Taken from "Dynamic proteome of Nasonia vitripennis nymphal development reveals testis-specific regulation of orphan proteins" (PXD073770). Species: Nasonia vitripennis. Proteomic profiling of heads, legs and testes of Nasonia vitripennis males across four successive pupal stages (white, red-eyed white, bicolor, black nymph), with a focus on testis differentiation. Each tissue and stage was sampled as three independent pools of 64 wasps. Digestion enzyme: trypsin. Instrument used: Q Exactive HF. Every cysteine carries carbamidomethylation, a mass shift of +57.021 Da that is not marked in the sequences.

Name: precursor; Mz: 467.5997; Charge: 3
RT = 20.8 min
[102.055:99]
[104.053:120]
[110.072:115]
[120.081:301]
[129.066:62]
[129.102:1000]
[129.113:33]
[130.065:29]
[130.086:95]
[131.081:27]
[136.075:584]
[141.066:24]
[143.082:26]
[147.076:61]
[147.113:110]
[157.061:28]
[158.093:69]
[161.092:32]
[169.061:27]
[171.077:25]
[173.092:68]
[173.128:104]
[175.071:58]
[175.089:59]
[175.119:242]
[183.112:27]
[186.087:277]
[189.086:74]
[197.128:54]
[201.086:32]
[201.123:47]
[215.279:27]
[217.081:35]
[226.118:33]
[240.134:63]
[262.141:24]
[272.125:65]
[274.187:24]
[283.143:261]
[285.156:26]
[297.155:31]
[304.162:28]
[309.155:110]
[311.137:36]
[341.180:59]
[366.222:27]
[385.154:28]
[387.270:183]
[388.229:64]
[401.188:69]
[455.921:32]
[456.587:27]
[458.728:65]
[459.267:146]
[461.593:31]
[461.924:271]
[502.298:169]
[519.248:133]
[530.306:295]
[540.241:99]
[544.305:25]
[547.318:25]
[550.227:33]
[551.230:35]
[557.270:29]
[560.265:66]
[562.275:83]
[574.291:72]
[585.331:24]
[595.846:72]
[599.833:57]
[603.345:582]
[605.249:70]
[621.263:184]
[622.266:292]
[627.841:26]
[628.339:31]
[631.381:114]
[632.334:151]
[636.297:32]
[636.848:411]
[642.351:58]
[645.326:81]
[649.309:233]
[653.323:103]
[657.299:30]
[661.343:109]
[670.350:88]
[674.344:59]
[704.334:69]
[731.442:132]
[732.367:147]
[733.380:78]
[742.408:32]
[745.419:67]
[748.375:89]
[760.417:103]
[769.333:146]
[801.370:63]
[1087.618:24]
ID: KGQENLKTDLVR
Conf.: 99%
Close rivals: -
Chemical formula: C59H105N19O20 | Cleavages seen: 9 of 11 | Observed mass: 1399.777 Da
Fragment matches:
603.35,y5
636.85,y11^2
461.92,parent-NH3^3
175.12,y1
387.27,y3
502.30,y4
731.44,y6
653.32,b6-NH3
102.06,imm E
540.24,b5-NH3
670.35,b6
158.09,y1-NH3
642.35,a6
129.11,imm R
628.34,y11-NH3^2
297.16,b3-NH3
461.59,parent-H2O^3
557.27,b5
366.22,y6^2
627.84,y11-H2O^2
544.31,y9^2
1087.62,y9
585.33,y5-H2O
274.19,y2